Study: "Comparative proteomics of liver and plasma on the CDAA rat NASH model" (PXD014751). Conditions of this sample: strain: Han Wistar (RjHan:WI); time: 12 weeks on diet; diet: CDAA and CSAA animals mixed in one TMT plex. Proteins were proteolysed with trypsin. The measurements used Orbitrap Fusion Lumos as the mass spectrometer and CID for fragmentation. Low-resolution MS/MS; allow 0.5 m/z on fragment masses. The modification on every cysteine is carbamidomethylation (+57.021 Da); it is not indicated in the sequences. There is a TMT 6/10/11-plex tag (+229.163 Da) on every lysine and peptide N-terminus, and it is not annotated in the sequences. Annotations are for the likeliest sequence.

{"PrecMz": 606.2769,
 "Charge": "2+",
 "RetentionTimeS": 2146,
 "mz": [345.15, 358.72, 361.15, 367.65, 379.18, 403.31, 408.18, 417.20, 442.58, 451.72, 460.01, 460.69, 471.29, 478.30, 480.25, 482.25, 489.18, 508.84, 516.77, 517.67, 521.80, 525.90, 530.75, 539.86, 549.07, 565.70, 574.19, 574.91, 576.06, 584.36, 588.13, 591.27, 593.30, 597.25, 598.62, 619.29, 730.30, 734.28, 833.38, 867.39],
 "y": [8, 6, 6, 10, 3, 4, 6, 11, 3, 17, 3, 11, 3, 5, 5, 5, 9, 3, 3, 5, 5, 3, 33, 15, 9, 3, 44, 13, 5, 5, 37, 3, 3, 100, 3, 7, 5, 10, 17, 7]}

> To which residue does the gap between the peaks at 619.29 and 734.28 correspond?
Taking the difference yields 114.99, in agreement with aspartate (D), residue mass 115.03.

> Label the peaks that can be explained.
{"379.18": "y4", "478.30": "y5 +V", "593.30": "y6 +D", "730.30": "y7 +H", "867.39": "y8 +H", "345.15": "b1 +D", "482.25": "b2 +H", "619.29": "b3 +H", "734.28": "b4 +D", "367.65": "b4(2+)", "833.38": "b5 +V", "417.20": "b5(2+)", "460.69": "b6(2+) +S", "489.18": "b7(2+) +G", "539.86": "b8(2+) +T", "361.15": "y4-H2O", "451.72": "b6-H2O(2+)", "591.27": "a3", "597.25": "precursor-H2O(2+)"}

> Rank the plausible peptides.
DHHDVSGTD
Est. probability: 99%

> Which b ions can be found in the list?
b1, b2, b3, b4, b5, b6, b7 and b8.

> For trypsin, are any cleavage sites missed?
None were missed.

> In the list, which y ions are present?
y4, y5, y6, y7 and y8.